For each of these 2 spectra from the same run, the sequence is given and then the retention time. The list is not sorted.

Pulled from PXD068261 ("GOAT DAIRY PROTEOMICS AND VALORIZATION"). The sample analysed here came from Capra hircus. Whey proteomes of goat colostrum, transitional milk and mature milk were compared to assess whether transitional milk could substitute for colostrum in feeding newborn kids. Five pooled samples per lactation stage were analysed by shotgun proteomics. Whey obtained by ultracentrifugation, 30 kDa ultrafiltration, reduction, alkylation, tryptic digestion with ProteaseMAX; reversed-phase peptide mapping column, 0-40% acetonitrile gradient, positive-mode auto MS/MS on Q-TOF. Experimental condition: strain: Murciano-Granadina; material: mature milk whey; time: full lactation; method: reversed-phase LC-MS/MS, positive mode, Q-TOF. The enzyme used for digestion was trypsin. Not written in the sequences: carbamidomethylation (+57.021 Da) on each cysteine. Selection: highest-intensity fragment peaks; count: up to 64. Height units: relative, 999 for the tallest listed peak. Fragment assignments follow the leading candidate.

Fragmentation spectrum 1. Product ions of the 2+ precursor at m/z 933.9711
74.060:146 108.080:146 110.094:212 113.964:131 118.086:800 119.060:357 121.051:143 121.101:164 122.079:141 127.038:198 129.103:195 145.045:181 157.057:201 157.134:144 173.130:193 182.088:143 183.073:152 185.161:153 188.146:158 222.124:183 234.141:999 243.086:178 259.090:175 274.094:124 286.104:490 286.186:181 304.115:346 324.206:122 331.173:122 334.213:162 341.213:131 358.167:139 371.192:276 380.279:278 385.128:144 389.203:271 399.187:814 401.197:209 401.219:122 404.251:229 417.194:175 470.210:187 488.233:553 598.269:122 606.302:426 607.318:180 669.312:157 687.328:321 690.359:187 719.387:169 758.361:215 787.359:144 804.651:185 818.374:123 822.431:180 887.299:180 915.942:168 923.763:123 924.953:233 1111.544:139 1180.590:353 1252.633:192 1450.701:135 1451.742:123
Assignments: 234.141 = y(2), 404.251 = y(4), 606.302 = y(6), 719.387 = y(7), 1180.590 = y(12), 690.359 = y(14)^2, 1450.701 = y(15), 304.115 = b(3), 417.194 = b(4), 488.233 = b(5), 687.328 = b(7), 758.361 = b(8), 286.104 = b(3)-H2O, 399.187 = b(4)-H2O, 598.269 = b(6)-H2O, 669.312 = b(7)-H2O, 389.203 = a(4), 924.953 = p-H2O^2, 358.167 = QAAS internal, 401.197 = DTIA internal, 74.060 = imm. T
Possible sequences:
* SDTIAQAASTTTISDAVSK [near certain]
Eluted at 15.0 min

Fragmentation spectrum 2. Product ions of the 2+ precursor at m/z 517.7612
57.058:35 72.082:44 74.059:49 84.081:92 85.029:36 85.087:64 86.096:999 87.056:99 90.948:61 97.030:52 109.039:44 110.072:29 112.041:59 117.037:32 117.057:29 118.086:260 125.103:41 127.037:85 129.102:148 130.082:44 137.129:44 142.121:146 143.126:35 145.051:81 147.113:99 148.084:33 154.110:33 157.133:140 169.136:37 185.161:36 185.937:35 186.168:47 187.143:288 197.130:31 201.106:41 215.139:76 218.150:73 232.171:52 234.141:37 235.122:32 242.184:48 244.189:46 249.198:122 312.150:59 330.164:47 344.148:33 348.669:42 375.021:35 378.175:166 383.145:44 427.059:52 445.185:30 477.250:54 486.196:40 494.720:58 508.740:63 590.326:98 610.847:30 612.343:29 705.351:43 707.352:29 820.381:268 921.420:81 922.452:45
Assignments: 147.113 = y(1), 218.150 = y(2), 378.175 = y(3), 477.250 = y(4), 590.326 = y(5), 705.351 = y(6), 820.381 = y(7), 921.420 = y(8), 215.139 = b(2), 330.164 = b(3), 445.185 = b(4), 129.102 = y(1)-H2O, 197.130 = b(2)-H2O, 312.150 = b(3)-H2O, 187.143 = a(2), 72.082 = imm. V, 74.059 = imm. T, 84.081 = imm. K-NH3, 86.096 = imm. L/I
Possible sequences:
* LTDDIVCAK [very likely]
Eluted at 10.8 min